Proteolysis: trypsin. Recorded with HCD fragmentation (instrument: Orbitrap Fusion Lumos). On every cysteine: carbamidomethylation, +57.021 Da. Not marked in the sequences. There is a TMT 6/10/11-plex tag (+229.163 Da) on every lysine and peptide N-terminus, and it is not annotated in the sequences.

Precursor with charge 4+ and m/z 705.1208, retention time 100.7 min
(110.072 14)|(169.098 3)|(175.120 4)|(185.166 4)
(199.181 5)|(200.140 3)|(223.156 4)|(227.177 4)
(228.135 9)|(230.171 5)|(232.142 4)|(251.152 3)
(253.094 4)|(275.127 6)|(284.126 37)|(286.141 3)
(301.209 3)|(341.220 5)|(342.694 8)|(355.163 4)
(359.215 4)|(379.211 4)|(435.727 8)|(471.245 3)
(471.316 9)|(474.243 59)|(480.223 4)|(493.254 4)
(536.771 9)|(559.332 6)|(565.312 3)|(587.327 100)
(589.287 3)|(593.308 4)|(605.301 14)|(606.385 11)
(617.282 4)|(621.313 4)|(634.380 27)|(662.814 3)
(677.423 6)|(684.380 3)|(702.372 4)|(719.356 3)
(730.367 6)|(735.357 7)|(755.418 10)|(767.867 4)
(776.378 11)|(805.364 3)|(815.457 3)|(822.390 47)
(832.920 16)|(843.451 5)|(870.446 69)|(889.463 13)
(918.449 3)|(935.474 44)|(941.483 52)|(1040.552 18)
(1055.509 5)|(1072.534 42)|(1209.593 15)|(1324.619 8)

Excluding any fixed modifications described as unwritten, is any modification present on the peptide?
Modifications to report: none.

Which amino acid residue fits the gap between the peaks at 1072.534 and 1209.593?
Observed 137.059, residue mass 137.059, matched to histidine (H).

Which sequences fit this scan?
1) EDLPADAVILNLDHHISNQNFGR (confident, 99%)

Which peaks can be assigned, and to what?
m/z 587.327: b3
m/z 870.446: b6
m/z 474.243: b2
m/z 941.483: b7
m/z 822.390: y7
m/z 935.474: y8
m/z 1072.534: y9
m/z 284.126: internal-PAD
m/z 1040.552: b8
m/z 832.920: y14++
m/z 1209.593: y10
m/z 110.072: immonium H
m/z 605.301: y10++
m/z 889.463: y15++
m/z 776.378: y13++
m/z 755.418: b5
m/z 228.135: internal-LN
m/z 536.771: y9++
m/z 1324.619: y11
m/z 735.357: y6
m/z 275.127: internal-HH
m/z 559.332: a3
m/z 341.220: internal-ILN
m/z 199.181: internal-IL-CO
m/z 1055.509: y9-NH3
m/z 230.171: whole tag
m/z 355.163: internal-PADA
m/z 223.156: internal-HI-CO
m/z 493.254: y4
m/z 175.120: y1
m/z 593.308: y15+++
m/z 480.223: internal-NLDH
m/z 767.867: y13-NH3++
m/z 227.177: internal-IL
m/z 232.142: y2
m/z 359.215: b1
m/z 621.313: y5
m/z 253.094: internal-DH
m/z 379.211: y3
m/z 251.152: internal-HI
m/z 286.141: internal-DAV
m/z 662.814: y11++
m/z 805.364: y7-NH3
m/z 684.380: b4
m/z 719.356: y12++
m/z 200.140: internal-LN-CO
m/z 169.098: internal-PA
m/z 918.449: y8-NH3

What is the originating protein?
Phosphoesterase RecJ domain protein (Dhaf_3674, B8FR04), residues 98 to 120.

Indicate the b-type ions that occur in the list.
b1, b2, b3, b4, b5, b6, b7 and b8.

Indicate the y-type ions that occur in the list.
y1, y2, y3, y4, y5, y6, y7, y8, y9, y10, y11, y12, y13, y14 and y15.